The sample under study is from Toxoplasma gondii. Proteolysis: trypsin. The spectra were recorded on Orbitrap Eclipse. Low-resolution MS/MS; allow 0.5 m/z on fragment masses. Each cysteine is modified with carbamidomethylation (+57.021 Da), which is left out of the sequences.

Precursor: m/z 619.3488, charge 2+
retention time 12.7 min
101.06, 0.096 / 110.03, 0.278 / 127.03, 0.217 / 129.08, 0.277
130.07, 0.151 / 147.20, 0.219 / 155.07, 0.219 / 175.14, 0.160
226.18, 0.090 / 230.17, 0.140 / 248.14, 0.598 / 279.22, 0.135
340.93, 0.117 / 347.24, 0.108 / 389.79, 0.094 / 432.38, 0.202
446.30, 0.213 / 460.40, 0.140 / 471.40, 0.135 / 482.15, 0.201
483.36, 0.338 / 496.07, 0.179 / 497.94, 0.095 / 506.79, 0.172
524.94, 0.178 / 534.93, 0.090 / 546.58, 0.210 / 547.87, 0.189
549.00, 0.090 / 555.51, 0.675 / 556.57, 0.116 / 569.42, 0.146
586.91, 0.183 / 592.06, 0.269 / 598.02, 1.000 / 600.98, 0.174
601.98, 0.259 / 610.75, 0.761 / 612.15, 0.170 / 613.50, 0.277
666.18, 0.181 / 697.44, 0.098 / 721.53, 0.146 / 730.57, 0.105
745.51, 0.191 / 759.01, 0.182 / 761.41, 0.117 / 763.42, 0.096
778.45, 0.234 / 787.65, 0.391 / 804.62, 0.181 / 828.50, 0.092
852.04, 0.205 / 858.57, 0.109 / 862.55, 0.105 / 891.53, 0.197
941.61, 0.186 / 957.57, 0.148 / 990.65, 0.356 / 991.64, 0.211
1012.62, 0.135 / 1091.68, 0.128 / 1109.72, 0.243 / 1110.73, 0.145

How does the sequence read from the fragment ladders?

The precursor has m/z 619.3488 and charge 2+, which gives a neutral mass of 1236.683 Da.

With water plus a proton (19.018) as the starting point, the y ladder from the C-terminus reads:
y1 147.20: +128.18 = K/Q
y2 248.14: +100.94 = T
y3 347.24: +99.10 = V
y4 460.40: +113.16 = L/I
y? 804.62: +344.22 = residues left unassigned
y? 941.61: +136.99 = H
y? 1012.62: +71.01 = A
y? 1109.72: +97.10 = P
Step from the final y ion to the whole peptide (MH+): 127.97 = K/Q

b ladder as read from the N-terminus, with a proton (1.007) as the base:
b2 226.18: +225.17 = tentatively K/Q + P, order unknown
b? 778.45: +552.27 = residues left unassigned
b? 891.53: +113.08 = L/I
b? 990.65: +99.12 = V
b? 1091.68: +101.03 = T
Gap from the last b ion to MH+ - H2O: 128.00 = K/Q

Reading, N- to C-terminus: (K/Q)PAH[gap 344.22]LVT(K/Q) (unresolved stretches are given as masses). Read L as L or I.

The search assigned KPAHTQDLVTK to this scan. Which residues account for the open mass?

The gap of 344.22 is TQD, calculated 344.133.
Whole peptide: calculated 1236.683 Da, measured 1236.683.

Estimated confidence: 0.99
What each peak is: y1 (147.20) | y2 (248.14) | y3 (347.24) | y4 (460.40) | y7 (804.62) | y8 (941.61) | y8++ (471.40) | y9 (1012.62) | y10 (1109.72) | y10++ (555.51) | b2 (226.18) | b7 (778.45) | b8 (891.53) | b9 (990.65) | b10 (1091.68) | y1-H2O (129.08) | y2-H2O (230.17) | b3-H2O (279.22) | b7-NH3 (761.41) | precursor-H2O++ (610.75) | imm(H) (110.03) | b9 13C (991.64) | y10 13C (1110.73)